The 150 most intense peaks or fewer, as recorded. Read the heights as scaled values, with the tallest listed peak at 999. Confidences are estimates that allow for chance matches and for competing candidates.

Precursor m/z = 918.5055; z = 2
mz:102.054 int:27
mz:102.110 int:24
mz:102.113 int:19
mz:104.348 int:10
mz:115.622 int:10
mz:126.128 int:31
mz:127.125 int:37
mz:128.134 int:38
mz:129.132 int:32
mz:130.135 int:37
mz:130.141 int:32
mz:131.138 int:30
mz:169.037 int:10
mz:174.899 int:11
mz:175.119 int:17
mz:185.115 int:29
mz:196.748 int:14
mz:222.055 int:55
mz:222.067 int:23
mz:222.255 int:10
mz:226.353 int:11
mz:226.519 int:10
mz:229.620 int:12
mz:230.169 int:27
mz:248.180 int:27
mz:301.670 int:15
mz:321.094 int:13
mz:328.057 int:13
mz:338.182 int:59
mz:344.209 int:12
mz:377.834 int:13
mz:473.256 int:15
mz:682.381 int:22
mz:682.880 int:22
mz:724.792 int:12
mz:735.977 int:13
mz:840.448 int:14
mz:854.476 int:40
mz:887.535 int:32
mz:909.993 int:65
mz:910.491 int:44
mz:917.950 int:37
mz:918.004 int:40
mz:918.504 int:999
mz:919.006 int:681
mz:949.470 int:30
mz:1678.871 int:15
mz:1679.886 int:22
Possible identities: {"[+229.1629]-NEGK[+229.1629]PAVTNEYR": "90%"}
Modified residues: a TMT 6/10/11-plex tag on the N-terminus and a TMT 6/10/11-plex tag on K4; Molecular formula: C74[13C]8H132N20[15N]2O25; Precursor error: +1.2 ppm; Share of listed intensity explained: 81%; Bonds covered: 5 of 11; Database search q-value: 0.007; Observed mass: 1834.996 Da
Assignments: 102.054 is imm. E, 126.128 is reporter ion, 127.125 is reporter ion, 128.134 is reporter ion, 129.132 is reporter ion, 130.135 is reporter ion, 130.141 is reporter ion, 131.138 is reporter ion, 175.119 is y1, 230.169 is intact tag, 338.182 is y2, 344.209 is b1, 473.256 is b2, 682.381 is y10 2+, 682.880 is y10 2+ isotope, 887.535 is b4, 909.993 is p-NH3 2+, 910.491 is p-NH3 2+ isotope, 918.504 is p 2+, 919.006 is p 2+ isotope, 949.470 is y8

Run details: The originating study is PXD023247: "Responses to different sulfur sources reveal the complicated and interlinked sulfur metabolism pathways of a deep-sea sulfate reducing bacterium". Species of origin: Oceanidesulfovibrio marinus. Sample details: run type: fraction series; strain: CS1; material: cells. The proteins had been digested by trypsin. The instrument in this experiment was Q Exactive Plus; ions were fragmented by HCD.